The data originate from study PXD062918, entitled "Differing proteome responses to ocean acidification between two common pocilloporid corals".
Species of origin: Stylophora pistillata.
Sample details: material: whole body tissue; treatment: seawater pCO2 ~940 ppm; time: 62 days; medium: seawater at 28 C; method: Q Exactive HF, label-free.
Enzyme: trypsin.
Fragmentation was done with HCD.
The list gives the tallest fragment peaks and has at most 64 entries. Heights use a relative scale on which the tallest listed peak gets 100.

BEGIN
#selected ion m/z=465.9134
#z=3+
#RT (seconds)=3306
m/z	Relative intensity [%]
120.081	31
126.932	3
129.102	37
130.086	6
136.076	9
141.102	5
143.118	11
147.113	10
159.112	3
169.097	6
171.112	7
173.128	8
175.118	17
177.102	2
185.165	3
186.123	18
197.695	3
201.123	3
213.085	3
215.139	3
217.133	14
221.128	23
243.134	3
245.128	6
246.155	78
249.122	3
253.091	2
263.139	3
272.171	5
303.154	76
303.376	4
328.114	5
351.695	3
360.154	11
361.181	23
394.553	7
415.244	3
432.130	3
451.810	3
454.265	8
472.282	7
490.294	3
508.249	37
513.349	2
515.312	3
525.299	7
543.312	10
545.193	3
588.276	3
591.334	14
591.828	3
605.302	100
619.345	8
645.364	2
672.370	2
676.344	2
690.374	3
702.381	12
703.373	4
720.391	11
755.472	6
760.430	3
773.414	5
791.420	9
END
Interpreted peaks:
120.081 imm F
141.102 int AP-28
169.097 int AP
175.118 y1
215.139 int LE-28
217.133 int PF-28
221.128 a2
243.134 int LE
245.128 int PF
246.155 y2
249.122 b2
303.154 y5^2
351.695 b6-18^2
360.154 int PFD
361.181 y3
508.249 y4
588.276 y5-17
605.302 y5
619.345 b5
676.344 y6
702.381 b6-18
720.391 b6
773.414 b7-18
791.420 b7
Interpretation: TFKLETAPFDAR
Assignment confidence: 99%
Modified residues: none; Elemental formula: C64H98N16O19; Monoisotopic mass: 1394.7194 Da; Mass error: -0.7 ppm; Intensity explained: 67%; Bonds covered: 8 of 11; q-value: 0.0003; Taxon: Stylophora pistillata; Observed mass: 1394.718 Da; Order not shown by the fragments: T1-F2, K3-E5